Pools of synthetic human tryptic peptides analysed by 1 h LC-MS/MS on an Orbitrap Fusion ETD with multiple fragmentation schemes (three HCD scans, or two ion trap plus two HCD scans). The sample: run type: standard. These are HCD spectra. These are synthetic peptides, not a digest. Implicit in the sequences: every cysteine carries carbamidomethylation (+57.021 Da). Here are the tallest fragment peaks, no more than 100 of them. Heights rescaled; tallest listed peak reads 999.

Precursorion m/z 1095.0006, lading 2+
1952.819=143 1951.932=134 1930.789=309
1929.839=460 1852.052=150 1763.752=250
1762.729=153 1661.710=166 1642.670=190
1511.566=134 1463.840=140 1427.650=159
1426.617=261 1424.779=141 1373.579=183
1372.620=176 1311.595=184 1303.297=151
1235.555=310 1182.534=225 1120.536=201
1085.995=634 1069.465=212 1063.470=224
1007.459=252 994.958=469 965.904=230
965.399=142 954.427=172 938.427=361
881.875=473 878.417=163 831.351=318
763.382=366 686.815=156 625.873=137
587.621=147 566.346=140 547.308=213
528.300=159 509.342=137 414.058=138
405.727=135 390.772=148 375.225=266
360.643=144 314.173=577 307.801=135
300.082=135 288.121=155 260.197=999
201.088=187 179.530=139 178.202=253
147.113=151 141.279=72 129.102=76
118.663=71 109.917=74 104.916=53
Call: AEILTCEHDIEDSETADLK (very strong)
Share of listed intensity explained: 68%
Cleavages seen: 14 of 18
Neutral mass: 2187.987 Da
Residues the ladder does not order: A1-E2, C6-E7, S13-E14, T15-A16
Explained peaks:
260.197: y2+
1085.995: parent-H2O++
314.173: b3+
881.875: y15++
994.958: y17++
1929.839: b17+
763.382: y7+
938.427: y16++
831.351: y14++
1235.555: y11+
375.225: y3+
1426.617: b12+
1007.459: y9+
965.904: b17++ isotope
1182.534: b10+
547.308: y5+
1069.465: b9+
1120.536: y10+
1642.670: b14+
201.088: b2+
1311.595: b11+
1372.620: y12+
954.427: b8+
1661.710: y14+
878.417: y8+
528.300: b5+
686.815: y12++
288.121: int(TAD)
1762.729: y15+
147.113: y1+
965.399: b17++
129.102: y1-H2O+